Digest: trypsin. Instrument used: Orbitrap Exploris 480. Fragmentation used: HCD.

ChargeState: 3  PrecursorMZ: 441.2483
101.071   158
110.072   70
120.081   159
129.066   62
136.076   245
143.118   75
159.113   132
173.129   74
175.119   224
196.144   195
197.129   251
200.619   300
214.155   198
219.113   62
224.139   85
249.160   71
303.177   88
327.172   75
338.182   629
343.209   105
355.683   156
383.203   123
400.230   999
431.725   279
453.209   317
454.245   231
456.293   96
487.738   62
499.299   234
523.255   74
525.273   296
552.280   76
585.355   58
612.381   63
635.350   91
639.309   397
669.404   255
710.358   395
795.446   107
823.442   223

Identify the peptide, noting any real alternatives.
{"RAPEAQGLVPGAR": 0.99}

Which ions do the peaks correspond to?
m/z 101.071: Imm-Q
m/z 129.066: int(GA)
m/z 175.119: y1
m/z 197.129: int(VP)
m/z 200.619: y4++
m/z 219.113: b4-NH3++
m/z 303.177: y3
m/z 327.172: b6++
m/z 355.683: b7++
m/z 383.203: y4-NH3
m/z 400.230: y4
m/z 454.245: b4
m/z 499.299: y5
m/z 525.273: b5
m/z 612.381: y6
m/z 669.404: y7
m/z 710.358: b7
m/z 795.446: a8
m/z 823.442: b8

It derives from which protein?
Sulfate ABC transporter, ATPase subunit (Pden_1797, A1B300), residues 326 to 338.